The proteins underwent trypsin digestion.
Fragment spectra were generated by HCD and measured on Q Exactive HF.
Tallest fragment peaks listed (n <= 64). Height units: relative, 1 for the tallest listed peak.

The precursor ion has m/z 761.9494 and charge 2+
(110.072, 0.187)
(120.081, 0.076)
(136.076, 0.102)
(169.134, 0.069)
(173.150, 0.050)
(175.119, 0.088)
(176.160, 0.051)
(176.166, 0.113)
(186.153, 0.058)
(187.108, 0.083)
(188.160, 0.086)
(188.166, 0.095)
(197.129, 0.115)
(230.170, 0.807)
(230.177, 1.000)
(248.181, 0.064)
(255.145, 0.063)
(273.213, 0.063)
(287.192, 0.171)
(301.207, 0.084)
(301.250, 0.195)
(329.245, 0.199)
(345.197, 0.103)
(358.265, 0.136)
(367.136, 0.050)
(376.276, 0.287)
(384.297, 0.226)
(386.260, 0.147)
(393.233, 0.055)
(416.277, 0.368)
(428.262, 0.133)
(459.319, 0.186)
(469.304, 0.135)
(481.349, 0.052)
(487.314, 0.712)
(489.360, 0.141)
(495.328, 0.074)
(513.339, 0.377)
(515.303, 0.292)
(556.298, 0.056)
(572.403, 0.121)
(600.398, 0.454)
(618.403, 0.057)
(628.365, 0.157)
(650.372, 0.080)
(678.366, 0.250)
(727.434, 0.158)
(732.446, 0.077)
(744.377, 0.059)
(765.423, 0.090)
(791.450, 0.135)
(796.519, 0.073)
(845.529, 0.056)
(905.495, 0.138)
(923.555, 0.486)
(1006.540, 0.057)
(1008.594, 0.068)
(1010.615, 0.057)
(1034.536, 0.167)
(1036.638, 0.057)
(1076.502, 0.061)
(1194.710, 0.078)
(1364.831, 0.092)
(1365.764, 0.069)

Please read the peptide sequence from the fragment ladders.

Converting the precursor at m/z 761.9494 (2+) to neutral mass gives 1521.884 Da.

Beginning at water plus a proton (19.018), read the y ions from the C-terminus:
y1 376.276: +357.258 = K(+229.16)
y2 489.360: +113.084 = L/I
y3 618.403: +129.043 = E
y4 732.446: +114.043 = N
y5 845.529: +113.083 = L/I
y6 1008.594: +163.065 = Y
Gap from the last y ion to MH+: 514.30 = a gap, perhaps E + R, or V + W, after taking off the terminal +229.16

The b-ion series, read from the N-terminus, with a start of 1.007 (one proton):
b1 287.192: +286.185 = G with the terminal +229.16
b2 386.260: +99.068 = V
b3 515.303: +129.043 = possibly E
b4 678.366: +163.063 = Y
b5 791.450: +113.084 = L/I
b6 905.495: +114.045 = N
b7 1034.536: +129.041 = E
Remaining mass between the last b ion and MH+ - H2O: 470.34 = a gap, perhaps K(+229.16) + L/I

So far the sequence reads (+229.16)-GV[gap 129.043]YLNELK(+229.16), with masses in place of the unread parts. L stands for leucine or isoleucine, which have the same mass.

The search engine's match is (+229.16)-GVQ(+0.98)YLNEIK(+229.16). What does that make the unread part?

129.043: Q(+0.98), 129.043 by calculation
Its calculated mass is 1521.881 Da, and the precursor gives 1521.884.

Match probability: 99%
Identified fragments: 136.076: imm. Y, 230.170: whole tag, 287.192: b1, 358.265: a2, 376.276: y1, 386.260: b2, 489.360: y2, 515.303: b3, 600.398: y3-H2O, 618.403: y3, 650.372: a4, 678.366: b4, 732.446: y4, 791.450: b5, 845.529: y5, 905.495: b6, 1006.540: a7, 1008.594: y6, 1034.536: b7